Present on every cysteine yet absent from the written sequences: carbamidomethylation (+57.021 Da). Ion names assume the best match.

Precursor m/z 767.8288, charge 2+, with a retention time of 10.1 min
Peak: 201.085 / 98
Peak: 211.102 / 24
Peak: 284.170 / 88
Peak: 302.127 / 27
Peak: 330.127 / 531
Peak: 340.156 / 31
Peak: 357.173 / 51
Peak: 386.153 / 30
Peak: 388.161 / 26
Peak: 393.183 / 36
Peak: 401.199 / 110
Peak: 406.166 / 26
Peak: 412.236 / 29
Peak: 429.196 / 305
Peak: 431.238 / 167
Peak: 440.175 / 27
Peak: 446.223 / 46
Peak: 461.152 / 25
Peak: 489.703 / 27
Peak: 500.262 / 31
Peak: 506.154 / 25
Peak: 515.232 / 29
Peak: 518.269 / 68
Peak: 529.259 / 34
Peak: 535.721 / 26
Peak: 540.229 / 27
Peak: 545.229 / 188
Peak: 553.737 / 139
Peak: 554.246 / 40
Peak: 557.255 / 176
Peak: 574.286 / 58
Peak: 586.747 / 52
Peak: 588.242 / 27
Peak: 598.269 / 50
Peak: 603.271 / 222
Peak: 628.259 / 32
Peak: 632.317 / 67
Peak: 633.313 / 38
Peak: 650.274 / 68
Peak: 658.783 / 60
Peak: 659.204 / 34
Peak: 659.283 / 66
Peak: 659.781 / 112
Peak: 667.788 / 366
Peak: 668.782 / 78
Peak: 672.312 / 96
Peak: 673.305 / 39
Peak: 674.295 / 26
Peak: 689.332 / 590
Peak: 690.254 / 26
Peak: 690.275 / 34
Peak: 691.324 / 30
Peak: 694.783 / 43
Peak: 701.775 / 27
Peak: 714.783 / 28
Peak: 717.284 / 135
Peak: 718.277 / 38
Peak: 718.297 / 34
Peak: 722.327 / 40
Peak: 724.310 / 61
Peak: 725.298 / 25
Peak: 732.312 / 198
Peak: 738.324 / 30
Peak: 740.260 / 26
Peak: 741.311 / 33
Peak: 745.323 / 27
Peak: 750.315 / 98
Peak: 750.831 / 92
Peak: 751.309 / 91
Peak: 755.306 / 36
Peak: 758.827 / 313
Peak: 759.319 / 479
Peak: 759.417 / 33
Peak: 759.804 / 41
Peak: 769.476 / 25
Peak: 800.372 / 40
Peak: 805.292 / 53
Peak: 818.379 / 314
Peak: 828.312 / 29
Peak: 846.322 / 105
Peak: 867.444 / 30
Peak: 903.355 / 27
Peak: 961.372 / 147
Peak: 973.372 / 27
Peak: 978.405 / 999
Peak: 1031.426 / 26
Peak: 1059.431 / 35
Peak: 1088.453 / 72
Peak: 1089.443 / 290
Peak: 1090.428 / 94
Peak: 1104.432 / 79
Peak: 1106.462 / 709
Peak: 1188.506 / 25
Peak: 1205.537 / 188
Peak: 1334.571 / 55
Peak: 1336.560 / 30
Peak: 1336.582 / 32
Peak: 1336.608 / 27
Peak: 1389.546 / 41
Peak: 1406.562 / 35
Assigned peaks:
y2 +HK: 284.17
y3 +F: 431.24
y4 +S: 518.27
y5 +N: 632.32
y6 +G: 689.33
y7 +E: 818.38
y8 +C: 978.41
y8^2: 489.70
y9 +Q: 1106.46
y9^2: 553.74
y10 +V: 1205.54
y10^2: 603.27
y11 +E: 1334.57
y11^2: 667.79
y12^2 +E: 732.31
b2 +AE: 201.09
b3 +E: 330.13
b4 +V: 429.20
b5 +Q: 557.26
b6 +C: 717.28
b7 +E: 846.32
b8 +G: 903.36
b10 +NS: 1104.43
b12^2 +FH: 694.78
y4-H2O: 500.26
y6-NH3: 672.31
y7-H2O: 800.37
y8-NH3: 961.37
y9-H2O: 1088.45
y9-NH3: 1089.44
y9-NH3^2: 545.23
y10-NH3: 1188.51
y11-H2O^2: 658.78
y11-NH3^2: 659.28
b5-NH3: 540.23
b7-H2O: 828.31
a4: 401.20
a5: 529.26
prec-H2O^2: 758.83
prec-NH3^2: 759.32
EVQ internal: 357.17
VQC internal: 388.16
Candidates:
* AEEVQCEGNSFHK 0.99
Mods: only the fixed ones
Chemical formula: C63H95N19O24S
Calculated mass: 1533.6518 Da
Precursor mass error: -5.7 ppm
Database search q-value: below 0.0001
Organism: Homo sapiens
Neutral mass: 1533.643 Da
Order taken from the database: none

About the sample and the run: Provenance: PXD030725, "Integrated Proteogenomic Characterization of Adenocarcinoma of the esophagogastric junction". Species sampled: Homo sapiens. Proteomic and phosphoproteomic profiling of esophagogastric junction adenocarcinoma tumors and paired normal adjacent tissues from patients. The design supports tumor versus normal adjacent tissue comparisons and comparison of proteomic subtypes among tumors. Experimental condition: material: esophagogastric junction tissue. The digesting enzyme was trypsin. The peptides were measured on autoflex.